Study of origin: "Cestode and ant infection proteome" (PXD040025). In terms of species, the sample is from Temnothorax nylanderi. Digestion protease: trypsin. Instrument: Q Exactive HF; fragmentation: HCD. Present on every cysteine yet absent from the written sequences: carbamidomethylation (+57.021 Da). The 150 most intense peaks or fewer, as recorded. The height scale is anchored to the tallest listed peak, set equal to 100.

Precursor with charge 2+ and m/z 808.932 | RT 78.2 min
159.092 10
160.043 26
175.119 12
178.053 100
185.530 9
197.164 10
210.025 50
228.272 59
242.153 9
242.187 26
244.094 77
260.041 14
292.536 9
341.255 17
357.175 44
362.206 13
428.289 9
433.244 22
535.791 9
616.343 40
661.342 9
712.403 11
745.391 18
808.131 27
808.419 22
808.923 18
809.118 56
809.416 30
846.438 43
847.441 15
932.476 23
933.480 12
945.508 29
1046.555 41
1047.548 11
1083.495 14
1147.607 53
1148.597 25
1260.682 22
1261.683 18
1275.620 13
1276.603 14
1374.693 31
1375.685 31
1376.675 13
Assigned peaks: 175.119 = y1 +R, 616.343 = y6, 745.391 = y7 +E, 846.438 = y8 +T, 945.508 = y9 +V, 1046.555 = y10 +T, 1147.607 = y11 +T, 1260.682 = y12 +L, 244.094 = b2 +DQ, 357.175 = b3 +L, 242.153 = internal-QL, 847.441 = y8 M+1, 1261.683 = y12 M+1
Possible peptides:
  DQLLTTVTEPVSTGR | firm
PTMs: none
Explained intensity: 36%
Backbone bonds with an ion: 9 of 14
Observed mass: 1615.849 Da
Order taken from the database: D1-Q2, P10-G14